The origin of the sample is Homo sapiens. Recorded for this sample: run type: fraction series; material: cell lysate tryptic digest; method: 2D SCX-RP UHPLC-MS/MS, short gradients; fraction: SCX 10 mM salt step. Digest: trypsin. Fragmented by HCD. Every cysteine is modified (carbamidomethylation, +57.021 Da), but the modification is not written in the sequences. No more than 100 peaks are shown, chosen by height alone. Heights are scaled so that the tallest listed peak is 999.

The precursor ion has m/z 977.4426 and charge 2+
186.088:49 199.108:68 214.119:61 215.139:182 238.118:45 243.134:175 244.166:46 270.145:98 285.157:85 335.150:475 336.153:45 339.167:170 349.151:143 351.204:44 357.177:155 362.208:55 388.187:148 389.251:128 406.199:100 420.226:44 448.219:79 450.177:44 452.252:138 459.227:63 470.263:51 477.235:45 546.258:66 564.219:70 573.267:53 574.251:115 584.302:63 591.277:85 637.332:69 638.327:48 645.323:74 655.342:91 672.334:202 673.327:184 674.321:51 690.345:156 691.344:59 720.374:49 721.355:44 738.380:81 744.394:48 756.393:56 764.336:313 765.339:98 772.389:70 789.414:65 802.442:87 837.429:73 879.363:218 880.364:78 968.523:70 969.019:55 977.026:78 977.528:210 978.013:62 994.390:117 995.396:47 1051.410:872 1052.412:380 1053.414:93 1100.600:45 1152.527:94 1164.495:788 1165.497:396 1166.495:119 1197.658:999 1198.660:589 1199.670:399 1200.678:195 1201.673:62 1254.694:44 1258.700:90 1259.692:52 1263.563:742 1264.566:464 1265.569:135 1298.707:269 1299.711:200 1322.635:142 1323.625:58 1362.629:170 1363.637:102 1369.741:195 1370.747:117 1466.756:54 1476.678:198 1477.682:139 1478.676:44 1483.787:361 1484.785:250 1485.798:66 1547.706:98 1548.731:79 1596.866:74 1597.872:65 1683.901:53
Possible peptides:
- ELYANVVLGDDSLNDCR with an M+1 precursor, probability 90%
Mods: only the fixed ones; Chemical formula: C81H129N23O31S; Theoretical neutral mass: 1951.8946 Da; Matched intensity: 53%; Bond coverage: 13 of 16; Source protein: E3 ubiquitin-protein ligase UHRF1 (UHRF1, Q96T88); Protein's organism: Homo sapiens; Order not shown by the fragments: E1-L2, S12-L13, C16-R17
Assignments: 1051.410 [y9], 1164.495 [y10], 1263.563 [y11], 335.150 [y2], 1264.566 [y11 isotope], 1165.497 [y10 isotope], 1052.412 [y9 isotope], 764.336 [y6], 879.363 [y7], 672.334 [b6-H2O], 1476.678 [y13], 215.139 [a2], 243.134 [b2], 1362.629 [y12], 690.345 [b6], 388.187 [b3-H2O], 349.151 [internal YAN], 1477.682 [y13 isotope], 1265.569 [y11 2nd isotope], 1166.495 [y10 2nd isotope], 994.390 [y8], 574.251 [b5-NH3], 1363.637 [y12 isotope], 406.199 [b3], 765.339 [y6 isotope], 1547.706 [y14], 1053.414 [y9 2nd isotope], 591.277 [b5], 285.157 [internal ANV], 448.219 [internal YANV], 880.364 [y7 isotope], 564.219 [y4], 772.389 [b7-NH3], 789.414 [b7], 459.227 [b4-H2O], 214.119 [internal NV], 691.344 [b6 isotope], 573.267 [b5-H2O], 186.088 [internal AN], 995.396 [y8 isotope], 477.235 [b4], 336.153 [y2 isotope], 1478.676 [y13 2nd isotope], 450.177 [y3]